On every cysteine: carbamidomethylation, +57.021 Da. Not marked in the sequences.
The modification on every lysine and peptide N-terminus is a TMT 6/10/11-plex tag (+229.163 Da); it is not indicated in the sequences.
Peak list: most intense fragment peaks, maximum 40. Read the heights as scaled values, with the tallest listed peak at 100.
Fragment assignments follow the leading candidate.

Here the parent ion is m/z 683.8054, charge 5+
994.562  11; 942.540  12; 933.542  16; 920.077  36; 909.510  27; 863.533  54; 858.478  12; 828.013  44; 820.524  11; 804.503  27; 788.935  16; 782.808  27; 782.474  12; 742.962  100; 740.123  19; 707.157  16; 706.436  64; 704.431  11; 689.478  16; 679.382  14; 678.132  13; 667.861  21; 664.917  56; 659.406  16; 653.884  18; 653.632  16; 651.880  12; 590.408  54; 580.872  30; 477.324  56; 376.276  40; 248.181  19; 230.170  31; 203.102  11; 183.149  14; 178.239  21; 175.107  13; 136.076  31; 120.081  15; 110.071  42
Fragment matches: immonium H 110.071; tag ion 230.170; y1 376.276; y2 477.324; b9++ 580.872; y3 590.408; b18+++ 659.406; b11++ 664.917; y4 689.478; b13++ 742.962; b21+++ 782.474; b21+++ iso1 782.808; y11++ 788.935; y5 804.503; b15++ 828.013; b16++ 863.533; y14++ 909.510; b17++ 920.077; y6 933.542; b25+++ 942.540; y16++ 994.562
Proposed sequence: LVSRPPLPAPAVGIGALHLQQHEDVLTK
Certainty: almost certain, 99%
PTMs: only the fixed ones
Measured neutral mass: 3413.991 Da
Residues whose order the peaks leave open: L1-A9, P10-A11, L19-Q21

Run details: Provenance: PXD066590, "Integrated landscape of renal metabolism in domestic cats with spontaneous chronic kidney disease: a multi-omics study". The sample is from Felis catus. The study profiles metabolic reprogramming in the kidneys of domestic cats with spontaneous chronic kidney disease, comparing healthy controls, early-stage (IRIS 1/2) and late-stage (IRIS 3/4) CKD. Renal cortex and medulla proteomes were measured with TMT 6-plex multiplexing, with pooled reference channels in every set, alongside serum metabolomics and tissue RNA-seq. Recorded for this sample: material: kidney medulla. Peptides were generated by digestion with trypsin. The data come from Orbitrap Fusion Lumos.